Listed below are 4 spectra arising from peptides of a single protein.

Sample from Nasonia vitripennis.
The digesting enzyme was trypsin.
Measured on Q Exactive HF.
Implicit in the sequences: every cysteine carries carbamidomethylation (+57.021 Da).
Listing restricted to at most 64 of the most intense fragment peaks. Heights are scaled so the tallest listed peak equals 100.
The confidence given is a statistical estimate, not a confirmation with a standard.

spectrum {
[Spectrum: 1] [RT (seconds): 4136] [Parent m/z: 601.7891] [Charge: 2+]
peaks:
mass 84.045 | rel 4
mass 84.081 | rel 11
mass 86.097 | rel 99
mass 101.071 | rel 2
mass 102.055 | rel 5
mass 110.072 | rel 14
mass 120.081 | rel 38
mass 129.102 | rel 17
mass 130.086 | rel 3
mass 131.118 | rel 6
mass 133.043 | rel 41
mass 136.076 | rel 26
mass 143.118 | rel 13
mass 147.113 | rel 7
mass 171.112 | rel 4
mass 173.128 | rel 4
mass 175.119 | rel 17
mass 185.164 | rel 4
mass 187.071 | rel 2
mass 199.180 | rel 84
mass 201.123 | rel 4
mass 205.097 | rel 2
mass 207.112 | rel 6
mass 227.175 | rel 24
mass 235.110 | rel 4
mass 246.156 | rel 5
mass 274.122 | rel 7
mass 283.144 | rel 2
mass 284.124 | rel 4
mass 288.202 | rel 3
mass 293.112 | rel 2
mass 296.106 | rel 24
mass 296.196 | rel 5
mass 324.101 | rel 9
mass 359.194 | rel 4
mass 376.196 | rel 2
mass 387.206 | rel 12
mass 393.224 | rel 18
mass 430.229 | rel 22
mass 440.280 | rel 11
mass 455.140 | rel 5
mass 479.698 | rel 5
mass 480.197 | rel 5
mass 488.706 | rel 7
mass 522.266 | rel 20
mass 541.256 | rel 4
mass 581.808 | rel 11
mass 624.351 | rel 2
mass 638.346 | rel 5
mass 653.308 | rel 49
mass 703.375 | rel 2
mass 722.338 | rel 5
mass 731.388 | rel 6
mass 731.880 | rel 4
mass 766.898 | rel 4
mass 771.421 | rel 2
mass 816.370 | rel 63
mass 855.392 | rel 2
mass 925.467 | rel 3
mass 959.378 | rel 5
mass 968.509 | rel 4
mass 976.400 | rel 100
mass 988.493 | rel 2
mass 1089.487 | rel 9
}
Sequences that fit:
#1 LLCYMEFAR - confident
Labelled peaks: y1 (175.119); y2 (246.156); y3 (393.224); y4 (522.266); y5 (653.308); y6 (816.370); y7 (976.400); y7 2+ (488.706); y8 (1089.487); b2 (227.175); b3 (387.206); y3-NH3 (376.196); y7-NH3 (959.378); y7-H2O 2+ (479.698); a2 (199.180); int LC (274.122); int CY-CO (296.106); int CY (324.101); int CYM (455.140); immonium E-H2O (84.045); immonium L/I (86.097); immonium E (102.055); immonium F (120.081); immonium C(cam) (133.043); immonium Y (136.076); y7-H2O 2+ 13C (480.197)

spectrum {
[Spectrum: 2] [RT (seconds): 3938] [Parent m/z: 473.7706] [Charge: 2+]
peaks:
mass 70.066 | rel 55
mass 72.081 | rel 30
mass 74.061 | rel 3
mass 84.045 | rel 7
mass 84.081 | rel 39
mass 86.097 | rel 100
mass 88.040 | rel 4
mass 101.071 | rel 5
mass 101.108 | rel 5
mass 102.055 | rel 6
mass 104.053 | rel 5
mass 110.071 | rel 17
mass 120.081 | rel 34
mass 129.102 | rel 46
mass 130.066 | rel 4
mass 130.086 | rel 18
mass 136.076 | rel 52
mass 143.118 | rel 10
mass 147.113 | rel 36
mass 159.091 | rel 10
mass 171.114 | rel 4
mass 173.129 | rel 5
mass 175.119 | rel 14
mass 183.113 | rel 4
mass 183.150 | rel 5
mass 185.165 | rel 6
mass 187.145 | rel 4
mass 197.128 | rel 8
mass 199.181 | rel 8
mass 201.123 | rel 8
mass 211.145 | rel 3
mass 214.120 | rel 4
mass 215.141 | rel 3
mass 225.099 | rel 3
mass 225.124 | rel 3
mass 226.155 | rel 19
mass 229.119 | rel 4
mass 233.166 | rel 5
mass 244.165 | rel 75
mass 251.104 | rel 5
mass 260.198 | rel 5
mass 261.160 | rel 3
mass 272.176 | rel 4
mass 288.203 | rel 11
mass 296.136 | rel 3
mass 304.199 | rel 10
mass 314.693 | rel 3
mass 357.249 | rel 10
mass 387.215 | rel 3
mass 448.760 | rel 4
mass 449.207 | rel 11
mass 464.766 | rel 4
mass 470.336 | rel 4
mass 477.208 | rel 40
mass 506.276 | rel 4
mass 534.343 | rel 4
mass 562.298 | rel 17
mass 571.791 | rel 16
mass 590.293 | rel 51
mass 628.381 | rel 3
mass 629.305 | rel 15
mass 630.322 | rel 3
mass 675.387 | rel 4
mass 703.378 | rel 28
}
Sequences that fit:
#1 [Gln->pyro-Glu]-QLDHLLPK - confident
Labelled peaks: y1 (147.113); y2 (244.165); y3 (357.249); y4 (470.336); y5 2+ (304.199); b2 (225.124); b4 (477.208); b5 (590.293); b6 (703.378); y1-H2O (129.102); y1-NH3 (130.086); y2-H2O (226.155); a1 (84.045); a2 (197.128); a5 (562.298); prec-H2O 2+ (464.766); int LP-CO (183.150); int LD-CO (201.123); int LP (211.145); int LD (229.119); immonium P (70.066); immonium K-NH3 (84.081); immonium L/I (86.097); immonium D (88.040); immonium Q (101.071); immonium K (101.108); immonium H (110.071)

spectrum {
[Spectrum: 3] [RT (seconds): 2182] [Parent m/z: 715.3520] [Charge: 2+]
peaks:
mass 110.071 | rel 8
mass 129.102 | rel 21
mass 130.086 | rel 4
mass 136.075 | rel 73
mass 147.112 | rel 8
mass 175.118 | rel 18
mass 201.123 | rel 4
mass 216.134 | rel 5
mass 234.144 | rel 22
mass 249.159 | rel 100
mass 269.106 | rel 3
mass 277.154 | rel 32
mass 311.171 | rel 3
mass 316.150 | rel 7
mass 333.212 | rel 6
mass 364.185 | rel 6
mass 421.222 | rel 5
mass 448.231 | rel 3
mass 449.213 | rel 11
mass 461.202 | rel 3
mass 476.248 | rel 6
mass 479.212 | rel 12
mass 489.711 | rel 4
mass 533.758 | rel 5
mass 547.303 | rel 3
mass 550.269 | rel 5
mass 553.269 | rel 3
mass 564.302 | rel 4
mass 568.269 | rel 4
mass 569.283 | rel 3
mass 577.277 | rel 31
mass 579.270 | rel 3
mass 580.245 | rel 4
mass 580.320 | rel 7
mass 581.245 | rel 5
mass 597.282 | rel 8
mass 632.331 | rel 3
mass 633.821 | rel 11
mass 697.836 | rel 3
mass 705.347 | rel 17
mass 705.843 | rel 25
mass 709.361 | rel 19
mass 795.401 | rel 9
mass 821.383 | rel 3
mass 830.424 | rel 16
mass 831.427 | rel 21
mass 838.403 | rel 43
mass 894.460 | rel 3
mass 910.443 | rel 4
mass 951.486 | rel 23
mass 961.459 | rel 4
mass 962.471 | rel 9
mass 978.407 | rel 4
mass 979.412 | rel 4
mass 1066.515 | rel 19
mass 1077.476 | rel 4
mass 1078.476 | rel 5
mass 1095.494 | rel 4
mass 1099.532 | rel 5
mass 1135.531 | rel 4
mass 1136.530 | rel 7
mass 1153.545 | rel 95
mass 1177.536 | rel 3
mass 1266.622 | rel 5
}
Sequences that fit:
#1 YLSDIEENYKR - confident
Labelled peaks: y1 (175.118); y4 (580.320); y5 (709.361); y6 (838.403); y7 (951.486); y7 2+ (476.248); y8 (1066.515); y8 2+ (533.758); y9 (1153.545); y9 2+ (577.277); y10 (1266.622); y10 2+ (633.821); b2 (277.154); b3 (364.185); b4 (479.212); y6-NH3 (821.383); y9-H2O (1135.531); y9-H2O 2+ (568.269); b4-H2O (461.202); a2 (249.159); int LS (201.123); int LSD (316.150); immonium Y (136.075)
Probably mixed in: QSLHMPADDVVSK (2+), giving y1 (147.112); y2 (234.144); y3 (333.212); y5 (547.303); b5 (597.282); y8 (830.424); y9 (961.459)

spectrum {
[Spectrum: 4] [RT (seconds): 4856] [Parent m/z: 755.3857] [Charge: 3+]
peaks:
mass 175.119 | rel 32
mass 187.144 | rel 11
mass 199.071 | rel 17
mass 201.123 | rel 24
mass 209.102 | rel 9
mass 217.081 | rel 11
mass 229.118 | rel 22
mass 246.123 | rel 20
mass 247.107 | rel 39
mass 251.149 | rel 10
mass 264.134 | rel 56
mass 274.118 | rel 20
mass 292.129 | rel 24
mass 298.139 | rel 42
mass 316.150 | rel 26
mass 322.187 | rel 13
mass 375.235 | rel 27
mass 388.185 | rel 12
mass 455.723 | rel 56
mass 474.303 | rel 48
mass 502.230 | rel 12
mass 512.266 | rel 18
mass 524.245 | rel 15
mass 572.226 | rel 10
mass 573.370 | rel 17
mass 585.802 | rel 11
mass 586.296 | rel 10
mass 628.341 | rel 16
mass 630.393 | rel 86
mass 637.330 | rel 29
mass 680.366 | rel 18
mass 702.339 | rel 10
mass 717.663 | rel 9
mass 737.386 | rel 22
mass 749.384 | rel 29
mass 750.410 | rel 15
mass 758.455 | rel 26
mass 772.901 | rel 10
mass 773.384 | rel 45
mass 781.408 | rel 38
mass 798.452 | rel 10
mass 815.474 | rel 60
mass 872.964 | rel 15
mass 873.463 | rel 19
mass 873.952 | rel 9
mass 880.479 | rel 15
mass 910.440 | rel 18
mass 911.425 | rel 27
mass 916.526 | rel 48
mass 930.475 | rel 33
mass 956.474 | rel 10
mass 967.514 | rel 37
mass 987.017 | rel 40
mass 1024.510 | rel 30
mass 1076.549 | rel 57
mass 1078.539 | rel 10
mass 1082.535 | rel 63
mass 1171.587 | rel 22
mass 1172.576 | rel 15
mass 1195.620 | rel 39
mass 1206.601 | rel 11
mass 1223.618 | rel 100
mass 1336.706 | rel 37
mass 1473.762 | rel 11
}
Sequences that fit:
#1 QYIDSLAHIFCTGQGVVTVR - confident
Labelled peaks: y1 (175.119); y3 (375.235); y4 (474.303); y5 (573.370); y6 (630.393); y7 (758.455); y8 (815.474); y9 (916.526); y10 (1076.549); y11 (1223.618); y12 (1336.706); y13 (1473.762); y13 2+ (737.386); y14 2+ (772.901); y16 2+ (872.964); y17 2+ (930.475); y18 2+ (987.017); b2 (292.129); y8-NH3 (798.452); y11-NH3 (1206.601); b2-H2O (274.118); b3-NH3 (388.185); b4-H2O (502.230); b6-H2O (702.339); b7-H2O (773.384); b8-H2O (910.440); b8-NH3 (911.425); b8-H2O 2+ (455.723); b9-NH3 (1024.510); b9-H2O 2+ (512.266); b10-NH3 (1171.587); b10-H2O 2+ (585.802); b10-NH3 2+ (586.296); a2 (264.134); prec-H2O 3+ (749.384); int SL (201.123); int AH (209.102); int ID (229.118); int HI (251.149); int IDS-H2O (298.139); int IDS (316.150); int LAH (322.187); y16 2+ 13C (873.463)

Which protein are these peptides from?
NADH dehydrogenase [ubiquinone] 1 alpha subcomplex subunit 10, mitochondrial (100115287, A0A7M6W8E2).

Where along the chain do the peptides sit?
QLDHLLPK (127-134), QYIDSLAHIFCTGQGVVTVR (167-186), YLSDIEENYKR (261-271), LLCYMEFAR (340-348).

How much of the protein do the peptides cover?
48 of 420 residues, which is 11%.